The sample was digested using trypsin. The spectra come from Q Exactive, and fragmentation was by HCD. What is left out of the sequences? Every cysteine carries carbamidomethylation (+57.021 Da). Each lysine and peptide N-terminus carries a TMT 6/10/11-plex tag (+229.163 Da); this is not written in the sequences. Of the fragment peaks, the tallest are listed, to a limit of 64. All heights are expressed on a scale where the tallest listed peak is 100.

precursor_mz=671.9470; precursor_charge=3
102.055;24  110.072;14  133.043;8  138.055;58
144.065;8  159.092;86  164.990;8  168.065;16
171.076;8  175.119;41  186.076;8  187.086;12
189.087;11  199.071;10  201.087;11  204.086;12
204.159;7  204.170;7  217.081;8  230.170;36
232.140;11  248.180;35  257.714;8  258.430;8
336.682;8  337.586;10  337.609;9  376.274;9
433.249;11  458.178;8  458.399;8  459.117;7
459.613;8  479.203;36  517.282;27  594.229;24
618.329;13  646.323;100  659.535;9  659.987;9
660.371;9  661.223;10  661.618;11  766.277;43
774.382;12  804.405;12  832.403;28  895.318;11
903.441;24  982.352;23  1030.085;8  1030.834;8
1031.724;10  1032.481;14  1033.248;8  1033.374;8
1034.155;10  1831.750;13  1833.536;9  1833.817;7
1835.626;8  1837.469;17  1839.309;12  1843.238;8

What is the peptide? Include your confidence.
1) ASEEWAESEGDDSCGR - high

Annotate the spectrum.
175.119 = y1+; 232.140 = y2+; 479.203 = y4+; 594.229 = y5+; 766.277 = y7+; 895.318 = y8+; 982.352 = y9+; 517.282 = b3+; 646.323 = b4+; 832.403 = b5+; 903.441 = b6+; 1032.481 = b7+; 618.329 = a4+; 804.405 = a5+; 189.087 = internal SE-CO; 199.071 = internal SE-H2O; 201.087 = internal AE; 217.081 = internal SE; 102.055 = imm. E; 133.043 = imm. C(cam); 159.092 = imm. W; 230.170 = whole tag

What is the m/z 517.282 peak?
The peak at m/z 517.282 comes from b3+, that is, the first 3 residues (ASE), charge 1+.